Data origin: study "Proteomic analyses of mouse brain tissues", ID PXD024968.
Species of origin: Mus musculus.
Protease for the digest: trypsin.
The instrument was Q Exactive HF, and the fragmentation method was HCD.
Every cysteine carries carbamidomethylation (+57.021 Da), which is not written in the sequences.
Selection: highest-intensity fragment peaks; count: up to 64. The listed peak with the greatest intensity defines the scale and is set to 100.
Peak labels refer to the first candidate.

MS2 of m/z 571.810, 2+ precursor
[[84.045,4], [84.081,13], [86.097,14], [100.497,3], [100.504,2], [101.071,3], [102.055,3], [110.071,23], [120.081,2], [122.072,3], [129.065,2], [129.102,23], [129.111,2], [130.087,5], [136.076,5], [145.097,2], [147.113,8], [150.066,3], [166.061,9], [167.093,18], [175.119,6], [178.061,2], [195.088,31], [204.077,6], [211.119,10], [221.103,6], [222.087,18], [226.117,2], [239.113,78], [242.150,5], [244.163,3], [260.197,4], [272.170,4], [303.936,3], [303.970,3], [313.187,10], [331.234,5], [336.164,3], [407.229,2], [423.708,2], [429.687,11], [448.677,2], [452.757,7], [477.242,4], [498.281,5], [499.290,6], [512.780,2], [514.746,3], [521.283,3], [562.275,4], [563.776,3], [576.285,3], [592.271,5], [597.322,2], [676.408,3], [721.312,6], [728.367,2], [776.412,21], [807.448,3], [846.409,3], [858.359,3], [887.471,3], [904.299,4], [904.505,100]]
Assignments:
y1: 147.113
y3: 407.229
y5: 676.408
y6: 807.448
y7: 904.505
y7++: 452.757
y8++: 521.283
b2: 239.113
b3: 336.164
y1-H2O: 129.102
y1-NH3: 130.087
y7-NH3: 887.471
y8-NH3++: 512.780
b2-H2O: 221.103
b5-H2O: 562.275
a2: 211.119
PMLR internal: 498.281
Imm-K-NH3: 84.081
Imm-L/I: 86.097
Imm-H: 110.071
Imm-Y: 136.076
Best candidate: THPMLRPYK
Conf.: 99%
Elemental formula: C52H83N15O12S
Calculated monoisotopic mass: 1141.6066 Da
Matched intensity: 57%
Bonds covered: 6 of 8
Order not fixed by the main ion series: L5-R6, P7-Y8